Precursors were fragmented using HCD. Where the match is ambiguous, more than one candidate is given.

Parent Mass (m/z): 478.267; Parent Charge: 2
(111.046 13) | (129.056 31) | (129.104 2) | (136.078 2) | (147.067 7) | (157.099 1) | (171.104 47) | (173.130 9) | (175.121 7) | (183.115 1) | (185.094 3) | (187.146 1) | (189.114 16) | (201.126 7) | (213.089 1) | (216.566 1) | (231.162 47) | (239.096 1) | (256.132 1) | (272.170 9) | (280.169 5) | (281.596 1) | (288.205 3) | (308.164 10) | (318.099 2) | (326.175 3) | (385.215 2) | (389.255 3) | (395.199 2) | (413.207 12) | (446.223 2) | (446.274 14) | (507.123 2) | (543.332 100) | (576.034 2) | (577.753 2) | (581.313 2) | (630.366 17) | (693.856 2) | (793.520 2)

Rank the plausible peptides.
(-17.03)-QTLSPGTIR [confident]

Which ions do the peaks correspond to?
{"175.121": "y1 +R", "288.205": "y2 +I", "389.255": "y3 +T", "446.274": "y4 +G", "543.332": "y5 +P", "272.170": "y5++", "630.366": "y6 +S", "213.089": "b2 +(-17.03)-QT", "326.175": "b3 +L", "413.207": "b4 +S", "308.164": "b3-H2O", "395.199": "b4-H2O", "185.094": "a2", "385.215": "a4", "173.130": "LS-CO internal", "183.115": "LS-H2O internal", "201.126": "LS internal", "256.132": "PGT internal"}